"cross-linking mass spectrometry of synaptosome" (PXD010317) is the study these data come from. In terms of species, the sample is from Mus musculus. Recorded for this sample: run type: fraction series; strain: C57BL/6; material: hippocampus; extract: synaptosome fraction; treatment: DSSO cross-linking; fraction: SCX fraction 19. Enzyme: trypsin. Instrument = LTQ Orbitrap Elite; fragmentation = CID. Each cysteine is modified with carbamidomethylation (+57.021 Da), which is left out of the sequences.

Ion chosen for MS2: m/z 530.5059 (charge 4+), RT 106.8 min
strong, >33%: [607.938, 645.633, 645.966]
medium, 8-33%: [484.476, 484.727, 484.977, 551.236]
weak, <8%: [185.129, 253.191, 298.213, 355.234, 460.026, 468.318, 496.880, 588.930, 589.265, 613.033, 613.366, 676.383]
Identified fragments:
496.880: y13^3+
551.236: y14^3+ +Y
588.930: y15^3+ +L
607.938: y16^3+ +G
645.633: y17^3+ +I
484.476: y17^4+
185.129: b2 +AI
298.213: b3 +I
355.234: b4 +G
468.318: b5 +L
613.366: b6-H2O
484.727: y17^4+ 13C
484.977: y17^4+ 13C2
589.265: y15^3+ 13C
645.966: y17^3+ 13C
Best match: AIIGLYNYAHEMTHGASDR
Confidence in the match: fairly high
Elemental formula: C92H139N27O29S | Calculated mass: 2117.9953 Da | Precursor mass error: -0.4 ppm | Measured neutral mass: 2117.994 Da | Order taken from the database: A1-I2, N7-R19